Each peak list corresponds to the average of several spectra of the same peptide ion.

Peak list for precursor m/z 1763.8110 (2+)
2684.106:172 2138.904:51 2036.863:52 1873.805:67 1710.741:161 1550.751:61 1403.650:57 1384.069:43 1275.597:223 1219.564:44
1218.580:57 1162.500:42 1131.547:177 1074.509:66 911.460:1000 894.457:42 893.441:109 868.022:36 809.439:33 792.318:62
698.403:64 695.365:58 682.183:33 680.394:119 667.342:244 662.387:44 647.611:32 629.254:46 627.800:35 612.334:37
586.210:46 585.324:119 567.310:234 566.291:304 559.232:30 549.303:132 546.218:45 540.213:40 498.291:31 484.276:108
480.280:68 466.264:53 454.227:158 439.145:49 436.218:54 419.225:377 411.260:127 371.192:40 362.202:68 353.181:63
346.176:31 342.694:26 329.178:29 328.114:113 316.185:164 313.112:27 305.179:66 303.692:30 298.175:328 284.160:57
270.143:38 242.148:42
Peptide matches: {"TLTISSLQPDDFATYYC[+57.0215]FQGSGYPFTFGGGTK": 0.99}
Elemental formula: C162H228N36O51S; Matched intensity: 70%; Order taken from the database: T1-T3, I4-T14, P24-F25, G30-K32
Marked peaks: 242.148 (internal LQ) | 298.175 (b3-18) | 305.179 (y3) | 316.185 (b3) | 328.114 (internal PDD) | 329.178 (internal SLQ) | 346.176 (internal PFT) | 362.202 (y4) | 411.260 (b4-18) | 419.225 (y5) | 454.227 (internal LQPD) | 498.291 (b5-18) | 546.218 (internal PDDFA) | 566.291 (y6) | 585.324 (b6-18) | 667.342 (y7) | 698.403 (b7-18) | 893.441 (y9-18) | 894.457 (y9-17) | 911.460 (y9) | 1074.509 (y10) | 1131.547 (y11) | 1218.580 (y12) | 1219.564 (y12 iso1) | 1275.597 (y13) | 1403.650 (y14) | 1550.751 (y15) | 1710.741 (y16) | 1873.805 (y17) | 2036.863 (y18)

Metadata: Fragmentation was carried out by HCD.